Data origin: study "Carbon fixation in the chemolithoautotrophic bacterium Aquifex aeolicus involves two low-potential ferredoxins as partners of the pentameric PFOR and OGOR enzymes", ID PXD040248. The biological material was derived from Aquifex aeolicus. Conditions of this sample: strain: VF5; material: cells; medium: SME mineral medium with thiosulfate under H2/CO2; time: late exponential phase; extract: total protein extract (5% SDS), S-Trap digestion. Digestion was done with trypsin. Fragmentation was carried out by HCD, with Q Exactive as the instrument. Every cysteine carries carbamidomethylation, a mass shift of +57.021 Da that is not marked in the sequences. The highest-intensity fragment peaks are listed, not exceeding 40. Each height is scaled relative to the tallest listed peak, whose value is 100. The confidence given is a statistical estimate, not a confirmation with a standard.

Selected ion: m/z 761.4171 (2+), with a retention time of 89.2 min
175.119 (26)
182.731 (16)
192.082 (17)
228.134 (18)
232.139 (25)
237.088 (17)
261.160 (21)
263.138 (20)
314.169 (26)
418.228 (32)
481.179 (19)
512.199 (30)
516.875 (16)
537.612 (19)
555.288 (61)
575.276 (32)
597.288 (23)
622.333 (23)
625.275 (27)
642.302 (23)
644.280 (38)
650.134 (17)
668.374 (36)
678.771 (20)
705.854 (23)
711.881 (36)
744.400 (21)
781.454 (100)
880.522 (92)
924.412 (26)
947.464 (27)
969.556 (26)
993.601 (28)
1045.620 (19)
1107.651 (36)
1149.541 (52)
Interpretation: VGEENLVLIHGVDK
Match probability: 99%
Molecular formula: C67H112N18O22
Theoretical neutral mass: 1520.8199 Da
Precursor error: -0.1 ppm
Protein's organism: Aquifex aeolicus
Measured neutral mass: 1520.820 Da
Order not shown by the fragments: G2-E4, G11-K14
Ion assignments:
228.134	internal NL
418.228	y4
512.199	b5-NH3
555.288	y5
622.333	b12-NH3^2
625.275	b6-NH3
642.302	b6
668.374	y6
711.881	y13^2
781.454	y7
880.522	y8
993.601	y9
1107.651	y10